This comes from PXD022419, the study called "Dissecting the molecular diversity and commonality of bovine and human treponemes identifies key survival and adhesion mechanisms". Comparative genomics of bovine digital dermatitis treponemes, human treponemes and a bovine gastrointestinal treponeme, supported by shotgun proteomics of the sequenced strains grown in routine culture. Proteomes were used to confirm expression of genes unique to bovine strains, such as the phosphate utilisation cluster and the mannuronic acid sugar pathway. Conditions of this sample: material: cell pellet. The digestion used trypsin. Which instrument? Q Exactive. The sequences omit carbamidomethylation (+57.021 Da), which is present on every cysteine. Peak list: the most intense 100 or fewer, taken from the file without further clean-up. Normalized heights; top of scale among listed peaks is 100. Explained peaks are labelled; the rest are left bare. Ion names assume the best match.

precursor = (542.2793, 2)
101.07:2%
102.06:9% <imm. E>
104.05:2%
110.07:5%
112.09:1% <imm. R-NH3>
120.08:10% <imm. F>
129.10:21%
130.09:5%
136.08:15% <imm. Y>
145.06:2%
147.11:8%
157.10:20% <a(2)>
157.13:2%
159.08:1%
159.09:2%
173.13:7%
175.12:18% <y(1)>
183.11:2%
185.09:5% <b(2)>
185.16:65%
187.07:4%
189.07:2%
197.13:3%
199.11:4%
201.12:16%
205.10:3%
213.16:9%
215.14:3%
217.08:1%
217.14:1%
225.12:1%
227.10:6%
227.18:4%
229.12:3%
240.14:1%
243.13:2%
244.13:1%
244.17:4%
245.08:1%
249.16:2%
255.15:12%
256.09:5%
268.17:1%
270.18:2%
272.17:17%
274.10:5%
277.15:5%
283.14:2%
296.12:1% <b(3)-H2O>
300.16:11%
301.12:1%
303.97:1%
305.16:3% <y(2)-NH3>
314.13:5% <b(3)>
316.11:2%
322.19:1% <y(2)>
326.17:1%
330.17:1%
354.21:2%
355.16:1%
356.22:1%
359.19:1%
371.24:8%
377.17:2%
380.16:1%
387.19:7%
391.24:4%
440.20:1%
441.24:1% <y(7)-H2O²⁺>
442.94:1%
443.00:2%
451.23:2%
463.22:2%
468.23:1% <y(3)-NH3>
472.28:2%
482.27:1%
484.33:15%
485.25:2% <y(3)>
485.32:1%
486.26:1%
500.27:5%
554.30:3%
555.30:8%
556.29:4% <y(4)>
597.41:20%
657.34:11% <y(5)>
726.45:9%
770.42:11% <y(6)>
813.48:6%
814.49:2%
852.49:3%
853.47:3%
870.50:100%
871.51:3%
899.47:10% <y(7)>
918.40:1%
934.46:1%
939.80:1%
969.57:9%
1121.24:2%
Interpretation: SPELTAYFR
Estimated probability: 99%
Modifications: none
Molecular formula: C50H74N12O15
Mass error: +4.0 ppm
Share of listed intensity explained: 21%
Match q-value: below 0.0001
Measured neutral mass: 1082.544 Da
Order not fixed by the main ion series: S1-P2
Apparently also in the isolation window: LVGSELLVPR (2+), giving 213.16 b(2) | 270.18 b(3) | 272.17 y(2) | 371.24 y(3) | 484.33 y(4) | 486.26 b(5) | 597.41 y(5) | 726.45 y(6) | 870.50 y(8) | 969.57 y(9)